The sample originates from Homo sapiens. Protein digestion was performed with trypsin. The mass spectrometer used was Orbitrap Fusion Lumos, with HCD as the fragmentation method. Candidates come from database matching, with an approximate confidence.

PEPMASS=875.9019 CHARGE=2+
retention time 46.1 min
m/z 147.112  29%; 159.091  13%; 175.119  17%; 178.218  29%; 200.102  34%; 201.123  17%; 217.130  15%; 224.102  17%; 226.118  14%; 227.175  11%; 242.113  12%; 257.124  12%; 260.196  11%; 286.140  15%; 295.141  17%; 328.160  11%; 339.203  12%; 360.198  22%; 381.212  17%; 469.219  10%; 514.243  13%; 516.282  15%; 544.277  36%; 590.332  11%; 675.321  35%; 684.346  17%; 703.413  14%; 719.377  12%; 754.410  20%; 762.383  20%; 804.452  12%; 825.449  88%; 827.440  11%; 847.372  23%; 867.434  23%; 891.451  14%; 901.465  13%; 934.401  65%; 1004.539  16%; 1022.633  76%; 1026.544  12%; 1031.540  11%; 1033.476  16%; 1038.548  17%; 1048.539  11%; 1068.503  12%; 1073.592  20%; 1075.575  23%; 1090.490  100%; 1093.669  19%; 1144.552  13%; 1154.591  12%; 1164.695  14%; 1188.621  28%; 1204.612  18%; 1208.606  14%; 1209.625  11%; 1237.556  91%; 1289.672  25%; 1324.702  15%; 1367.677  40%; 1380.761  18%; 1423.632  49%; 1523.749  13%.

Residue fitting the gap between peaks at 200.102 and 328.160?
Gap of 128.058 observed, consistent with residue mass 128.059 for glutamine (Q).

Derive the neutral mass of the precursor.
1749.789 Da; that is (m/z − 1.00728) times 2.

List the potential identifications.
GAAQWFGVSGDWEGQR (0.99)

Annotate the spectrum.
- 1090.490: y10
- 1237.556: y11
- 934.401: y8
- 1423.632: y12
- 675.321: y5
- 200.102: b3
- 847.372: y7
- 360.198: y3
- 175.119: y1
- 1033.476: y9
- 514.243: b5
- 159.091: immonium W
- 328.160: b4

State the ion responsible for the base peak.
Identity of m/z 1090.490: y10 - the last 10 residues (GVSGDWEGQR), charge 1+.

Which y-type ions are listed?
y1, y3, y5, y7, y8, y9, y10, y11 and y12.

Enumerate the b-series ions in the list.
b3, b4 and b5.